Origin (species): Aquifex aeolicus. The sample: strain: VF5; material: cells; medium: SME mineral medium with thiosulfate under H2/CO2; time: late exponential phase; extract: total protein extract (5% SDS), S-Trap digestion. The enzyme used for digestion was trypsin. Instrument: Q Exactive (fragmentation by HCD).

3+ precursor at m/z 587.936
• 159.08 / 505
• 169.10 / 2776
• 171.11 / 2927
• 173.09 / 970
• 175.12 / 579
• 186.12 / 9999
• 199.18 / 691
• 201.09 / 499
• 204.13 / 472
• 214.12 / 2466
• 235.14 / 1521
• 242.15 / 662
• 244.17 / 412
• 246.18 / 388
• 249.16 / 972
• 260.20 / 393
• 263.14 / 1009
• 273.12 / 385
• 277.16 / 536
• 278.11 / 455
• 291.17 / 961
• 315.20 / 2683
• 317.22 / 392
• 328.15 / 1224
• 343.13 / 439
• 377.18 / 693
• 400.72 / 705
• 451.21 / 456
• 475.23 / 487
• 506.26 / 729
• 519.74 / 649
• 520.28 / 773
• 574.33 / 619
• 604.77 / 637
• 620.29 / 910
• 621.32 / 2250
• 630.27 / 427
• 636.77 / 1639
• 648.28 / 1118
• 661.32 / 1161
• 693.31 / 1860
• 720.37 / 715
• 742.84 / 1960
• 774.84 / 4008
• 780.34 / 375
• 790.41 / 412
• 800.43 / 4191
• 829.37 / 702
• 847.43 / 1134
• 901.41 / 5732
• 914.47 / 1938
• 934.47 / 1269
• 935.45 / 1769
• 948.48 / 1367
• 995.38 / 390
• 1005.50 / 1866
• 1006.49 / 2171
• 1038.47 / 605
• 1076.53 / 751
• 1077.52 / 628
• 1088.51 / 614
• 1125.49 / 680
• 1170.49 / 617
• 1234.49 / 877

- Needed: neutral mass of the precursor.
  Take the m/z, subtract 1.00728, multiply what remains by 3, and you get 1760.786 Da.

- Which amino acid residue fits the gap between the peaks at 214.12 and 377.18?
  With a residue mass of 163.06, tyrosine (Y) matches the gap of 163.06.

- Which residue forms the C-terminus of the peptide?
  Lysine, i.e. K.

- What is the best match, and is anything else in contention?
  - NVYLM[+15.9949]SHPEEAC[+57.0215]PAK (prob. 0.99)

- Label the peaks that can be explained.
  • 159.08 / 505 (n/a)
• 169.10 / 2776 (n/a)
• 171.11 / 2927 (n/a)
• 173.09 / 970 (n/a)
• 175.12 / 579 (n/a)
• 186.12 / 9999 (a2)
• 199.18 / 691 (n/a)
• 201.09 / 499 (n/a)
• 204.13 / 472 (n/a)
• 214.12 / 2466 (b2)
• 235.14 / 1521 (n/a)
• 242.15 / 662 (n/a)
• 244.17 / 412 (n/a)
• 246.18 / 388 (n/a)
• 249.16 / 972 (n/a)
• 260.20 / 393 (n/a)
• 263.14 / 1009 (n/a)
• 273.12 / 385 (n/a)
• 277.16 / 536 (n/a)
• 278.11 / 455 (n/a)
• 291.17 / 961 (n/a)
• 315.20 / 2683 (y3)
• 317.22 / 392 (n/a)
• 328.15 / 1224 (n/a)
• 343.13 / 439 (n/a)
• 377.18 / 693 (b3)
• 400.72 / 705 (n/a)
• 451.21 / 456 (y8++)
• 475.23 / 487 (y4)
• 506.26 / 729 (n/a)
• 519.74 / 649 (y9++)
• 520.28 / 773 (n/a)
• 574.33 / 619 (n/a)
• 604.77 / 637 (y11-CH4SO++)
• 620.29 / 910 (n/a)
• 621.32 / 2250 (n/a)
• 630.27 / 427 (n/a)
• 636.77 / 1639 (y11++)
• 648.28 / 1118 (n/a)
• 661.32 / 1161 (y12-CH4SO++)
• 693.31 / 1860 (y12++)
• 720.37 / 715 (n/a)
• 742.84 / 1960 (y13-CH4SO++)
• 774.84 / 4008 (y13++)
• 780.34 / 375 (n/a)
• 790.41 / 412 (n/a)
• 800.43 / 4191 (n/a)
• 829.37 / 702 (n/a)
• 847.43 / 1134 (n/a)
• 901.41 / 5732 (y8)
• 914.47 / 1938 (n/a)
• 934.47 / 1269 (n/a)
• 935.45 / 1769 (n/a)
• 948.48 / 1367 (n/a)
• 995.38 / 390 (n/a)
• 1005.50 / 1866 (n/a)
• 1006.49 / 2171 (n/a)
• 1038.47 / 605 (y9)
• 1076.53 / 751 (n/a)
• 1077.52 / 628 (n/a)
• 1088.51 / 614 (n/a)
• 1125.49 / 680 (y10)
• 1170.49 / 617 (n/a)
• 1234.49 / 877 (n/a)

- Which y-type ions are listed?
  y3, y4, y8, y9, y10, y11, y12 and y13.